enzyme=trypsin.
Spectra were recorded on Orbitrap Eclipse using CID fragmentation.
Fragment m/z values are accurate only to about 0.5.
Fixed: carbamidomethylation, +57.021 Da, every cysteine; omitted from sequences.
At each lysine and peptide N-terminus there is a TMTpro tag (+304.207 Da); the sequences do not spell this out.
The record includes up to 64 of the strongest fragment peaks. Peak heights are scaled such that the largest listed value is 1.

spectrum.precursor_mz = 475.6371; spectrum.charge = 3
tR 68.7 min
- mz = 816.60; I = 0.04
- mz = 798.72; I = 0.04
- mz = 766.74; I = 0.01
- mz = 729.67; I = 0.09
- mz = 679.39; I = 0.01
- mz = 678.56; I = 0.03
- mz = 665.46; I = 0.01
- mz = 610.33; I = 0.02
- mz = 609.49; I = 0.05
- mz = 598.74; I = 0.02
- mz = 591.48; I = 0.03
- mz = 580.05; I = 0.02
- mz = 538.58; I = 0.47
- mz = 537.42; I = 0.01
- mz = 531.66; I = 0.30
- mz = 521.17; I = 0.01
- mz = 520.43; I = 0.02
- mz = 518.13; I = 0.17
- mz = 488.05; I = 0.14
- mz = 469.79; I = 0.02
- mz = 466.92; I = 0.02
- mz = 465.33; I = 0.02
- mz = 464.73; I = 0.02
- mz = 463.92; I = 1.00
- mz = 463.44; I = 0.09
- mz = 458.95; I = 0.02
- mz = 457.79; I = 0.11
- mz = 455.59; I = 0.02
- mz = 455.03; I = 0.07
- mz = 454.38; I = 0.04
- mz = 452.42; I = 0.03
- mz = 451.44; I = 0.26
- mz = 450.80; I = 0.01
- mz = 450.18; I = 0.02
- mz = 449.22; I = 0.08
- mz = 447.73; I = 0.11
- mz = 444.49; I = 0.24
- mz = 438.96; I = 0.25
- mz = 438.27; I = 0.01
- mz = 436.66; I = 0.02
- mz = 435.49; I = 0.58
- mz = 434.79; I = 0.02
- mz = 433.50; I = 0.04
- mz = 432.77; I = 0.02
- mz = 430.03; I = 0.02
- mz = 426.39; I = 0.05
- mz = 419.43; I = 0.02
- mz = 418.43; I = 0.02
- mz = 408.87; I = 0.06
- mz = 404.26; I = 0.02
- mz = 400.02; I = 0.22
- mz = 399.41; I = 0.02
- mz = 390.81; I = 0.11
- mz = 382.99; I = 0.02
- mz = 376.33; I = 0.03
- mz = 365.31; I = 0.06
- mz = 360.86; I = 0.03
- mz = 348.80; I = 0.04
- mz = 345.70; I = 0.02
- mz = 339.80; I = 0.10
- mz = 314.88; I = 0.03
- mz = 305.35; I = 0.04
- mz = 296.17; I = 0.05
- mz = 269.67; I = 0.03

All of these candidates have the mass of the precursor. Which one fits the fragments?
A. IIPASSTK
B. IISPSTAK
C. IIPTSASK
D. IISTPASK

IIPTSASK, choice C. Compare the matched b and y ions: 5 for A, 5 for B, 12 for C and 10 for D.

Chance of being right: 99%
Fragment ions:
ion	m/z
y4-H2O++	339.80
y4++	348.80
y5++	399.41
b6-H2O++	435.49
y6-H2O++	438.96
b6++	444.49
y6++	447.73
y1	451.44
y1 13C	452.42
b7++	488.05
y2-H2O	520.43
b2	531.66
y2	538.58
y3-H2O	591.48
y3	609.49
y3 13C	610.33
b4	729.67
b5	816.60